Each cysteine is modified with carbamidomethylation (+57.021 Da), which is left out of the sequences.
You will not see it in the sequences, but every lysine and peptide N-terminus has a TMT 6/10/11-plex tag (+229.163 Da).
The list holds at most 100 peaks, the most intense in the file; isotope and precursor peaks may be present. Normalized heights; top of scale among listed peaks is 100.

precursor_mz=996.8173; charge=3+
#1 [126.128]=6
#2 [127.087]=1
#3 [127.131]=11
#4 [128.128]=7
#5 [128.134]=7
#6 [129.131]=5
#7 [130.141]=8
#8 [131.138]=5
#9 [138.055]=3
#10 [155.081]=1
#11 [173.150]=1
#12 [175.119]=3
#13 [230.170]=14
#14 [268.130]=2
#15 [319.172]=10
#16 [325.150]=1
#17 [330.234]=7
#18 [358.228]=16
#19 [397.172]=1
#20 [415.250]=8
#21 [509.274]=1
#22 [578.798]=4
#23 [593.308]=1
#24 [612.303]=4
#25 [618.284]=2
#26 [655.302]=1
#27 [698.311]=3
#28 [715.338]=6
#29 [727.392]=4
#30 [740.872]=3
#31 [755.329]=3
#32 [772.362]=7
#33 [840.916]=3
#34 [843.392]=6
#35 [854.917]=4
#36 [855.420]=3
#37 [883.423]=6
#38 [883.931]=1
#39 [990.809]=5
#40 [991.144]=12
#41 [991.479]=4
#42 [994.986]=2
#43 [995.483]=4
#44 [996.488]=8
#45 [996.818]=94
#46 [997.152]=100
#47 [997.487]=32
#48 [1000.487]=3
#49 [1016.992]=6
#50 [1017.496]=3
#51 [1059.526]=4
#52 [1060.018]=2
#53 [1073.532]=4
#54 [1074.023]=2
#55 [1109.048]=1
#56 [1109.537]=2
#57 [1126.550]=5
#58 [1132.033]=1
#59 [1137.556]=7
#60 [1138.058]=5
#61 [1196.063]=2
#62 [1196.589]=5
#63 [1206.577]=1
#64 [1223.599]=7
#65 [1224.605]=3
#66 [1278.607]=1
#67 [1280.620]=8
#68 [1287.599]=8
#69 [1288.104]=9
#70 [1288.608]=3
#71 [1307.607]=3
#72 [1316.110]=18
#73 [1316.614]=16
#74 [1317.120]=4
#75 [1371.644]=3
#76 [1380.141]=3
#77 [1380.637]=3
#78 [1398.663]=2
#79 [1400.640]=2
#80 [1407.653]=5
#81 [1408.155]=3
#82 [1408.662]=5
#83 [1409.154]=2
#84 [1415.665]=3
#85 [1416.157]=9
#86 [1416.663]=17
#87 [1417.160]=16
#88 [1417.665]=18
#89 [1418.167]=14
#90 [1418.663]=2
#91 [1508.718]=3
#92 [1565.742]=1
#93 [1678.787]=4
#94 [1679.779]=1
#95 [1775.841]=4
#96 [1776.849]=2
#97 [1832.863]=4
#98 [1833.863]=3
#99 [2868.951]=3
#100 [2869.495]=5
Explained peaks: y1 at 175.119, y3 at 319.172, y6 at 618.284, y7 at 715.338, y8 at 772.362, y9 at 843.392, y12 at 1126.550, y13 at 1223.599, y13^2 at 612.303, y14 at 1280.620, y16 at 1508.718, y17 at 1565.742, y18 at 1678.787, y19 at 1775.841, y20 at 1832.863, y21^2 at 994.986, y28^2 at 1287.599, y29^2 at 1316.110, b1 at 358.228, b2 at 415.250, b6 at 727.392, b9 at 1000.487, b10^2 at 578.798, b14^2 at 740.872, b16^2 at 854.917, b17^2 at 883.423, b20^2 at 1016.992, b21^2 at 1073.532, b22^2 at 1109.048, b23^2 at 1137.556, b29^2 at 1407.653, y7-NH3 at 698.311, y8-NH3 at 755.329, y13-NH3 at 1206.577, y28-H2O^2 at 1278.607, y29-NH3^2 at 1307.607, b11-NH3 at 1196.589, b29-H2O^2 at 1398.663, a1 at 330.234, parent-H2O^3 at 990.809, parent-NH3^3 at 991.144, parent^3 at 996.818, internal-GP-CO at 127.087, internal-GP at 155.081, internal-GPP[Oxidation] at 268.130, internal-GPP[Oxidation]G at 325.150, internal-PP[Oxidation]GE at 397.172, internal-PP[Oxidation]GLAG at 509.274, intact tag at 230.170, reporter ion at 126.128, reporter ion at 127.131, reporter ion at 128.128, reporter ion at 128.134, reporter ion at 129.131, reporter ion at 130.141, reporter ion at 131.138, b16^2+i at 855.420, b17^2+i at 883.931, parent-NH3^3+i at 991.479, parent^3+i at 997.152, parent^3+2i at 997.487, b20^2+i at 1017.496, b23^2+i at 1138.058, y13+i at 1224.605, y28^2+i at 1288.104, y28^2+2i at 1288.608, y29^2+i at 1316.614, y29^2+2i at 1317.120, b29^2+i at 1408.155, b29^2+2i at 1408.662, b29^2+3i at 1409.154, y18+i at 1679.779, y19+i at 1776.849, y20+i at 1833.863
Peptide call: QGPSGASGERGPP[Oxidation]GPMGPP[Oxidation]GLAGPP[Oxidation]GESGR
Probability correct: 0.75
Measured neutral mass: 2987.430 Da

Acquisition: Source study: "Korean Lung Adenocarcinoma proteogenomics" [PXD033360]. This sample is of Homo sapiens origin. The sample: material: lung tissue; clinical group: never-smoker lung adenocarcinoma without EGFR or ALK alteration; extract: tryptic peptides, high-pH reversed-phase fraction, global proteome; fraction: 22. Protease used: trypsin. The spectra come from Q Exactive, and fragmentation was by HCD.